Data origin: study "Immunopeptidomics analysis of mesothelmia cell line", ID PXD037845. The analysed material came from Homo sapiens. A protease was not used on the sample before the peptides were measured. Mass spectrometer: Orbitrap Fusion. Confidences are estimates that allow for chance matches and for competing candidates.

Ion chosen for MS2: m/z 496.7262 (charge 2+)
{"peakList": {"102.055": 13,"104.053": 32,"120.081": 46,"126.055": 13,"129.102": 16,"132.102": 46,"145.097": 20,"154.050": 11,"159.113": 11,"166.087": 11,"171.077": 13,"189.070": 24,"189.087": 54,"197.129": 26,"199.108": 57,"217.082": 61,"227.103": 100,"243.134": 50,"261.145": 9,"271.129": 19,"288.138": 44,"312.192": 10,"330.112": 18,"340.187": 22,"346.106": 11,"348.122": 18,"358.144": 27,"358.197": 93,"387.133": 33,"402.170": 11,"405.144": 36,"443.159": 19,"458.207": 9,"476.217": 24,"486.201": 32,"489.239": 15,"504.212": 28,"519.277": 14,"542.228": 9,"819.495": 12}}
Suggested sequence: SEMGVMPEI
Est. probability: 99%
Mods: none | Monoisotopic mass: 991.4355 Da | Matched intensity: 75% | Bond coverage: 7 of 8 | Neutral mass: 991.438 Da | Residues the ladder does not order: S1-E2
Peak labels:
* 102.055 = immonium E
* 104.053 = immonium M
* 132.102 = y1
* 189.070 = int. MG
* 189.087 = a2
* 199.108 = int. PE-CO
* 217.082 = b2
* 227.103 = int. PE
* 243.134 = y2-H2O
* 261.145 = y2
* 288.138 = int. MGV
* 330.112 = b3-H2O
* 340.187 = y3-H2O
* 348.122 = b3
* 358.144 = int. MPE
* 358.197 = y3
* 387.133 = b4-H2O
* 405.144 = b4
* 476.217 = a5
* 486.201 = b5-H2O
* 489.239 = y4
* 504.212 = b5